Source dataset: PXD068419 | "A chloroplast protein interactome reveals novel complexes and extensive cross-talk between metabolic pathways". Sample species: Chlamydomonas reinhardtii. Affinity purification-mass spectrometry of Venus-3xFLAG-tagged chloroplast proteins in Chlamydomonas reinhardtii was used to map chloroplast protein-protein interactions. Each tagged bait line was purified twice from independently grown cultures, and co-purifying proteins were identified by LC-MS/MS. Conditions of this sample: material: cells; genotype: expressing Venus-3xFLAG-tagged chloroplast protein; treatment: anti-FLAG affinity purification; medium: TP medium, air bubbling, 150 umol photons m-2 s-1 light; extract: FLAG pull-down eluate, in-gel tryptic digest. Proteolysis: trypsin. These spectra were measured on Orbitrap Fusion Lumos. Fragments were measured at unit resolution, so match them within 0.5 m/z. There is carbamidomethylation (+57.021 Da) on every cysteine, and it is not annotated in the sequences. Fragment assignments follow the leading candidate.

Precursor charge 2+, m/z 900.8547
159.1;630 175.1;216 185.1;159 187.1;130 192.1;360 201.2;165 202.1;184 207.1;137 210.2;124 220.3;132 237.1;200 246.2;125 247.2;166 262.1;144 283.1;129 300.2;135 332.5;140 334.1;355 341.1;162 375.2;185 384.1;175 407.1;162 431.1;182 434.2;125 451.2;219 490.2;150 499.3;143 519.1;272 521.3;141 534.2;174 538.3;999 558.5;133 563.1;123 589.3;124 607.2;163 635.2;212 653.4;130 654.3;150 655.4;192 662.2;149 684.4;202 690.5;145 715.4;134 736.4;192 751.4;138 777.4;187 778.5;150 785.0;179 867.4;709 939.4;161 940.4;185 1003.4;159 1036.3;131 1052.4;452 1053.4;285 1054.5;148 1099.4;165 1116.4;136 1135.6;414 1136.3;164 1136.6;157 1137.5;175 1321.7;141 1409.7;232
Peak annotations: 175.1 = y1 +R, 451.2 = y3 +FE, 653.4 = y5 +DS, 1116.4 = y9, 434.2 = y3-NH3, 635.2 = y5-H2O, 1099.4 = y9-NH3, 247.2 = b2-H2O, 334.1 = b3-H2O, 237.1 = a2, 521.3 = y4-NH3 or b4-NH3, 538.3 = y4 or b4, 159.1 = imm W
Peptide: YTSWM(ox)NAM(ox)MDSFER
Estimated probability: 0.70
Other possibilities: YTSWM(ox)NAMM(ox)DSFER [0.20]
The site of the modification is ambiguous.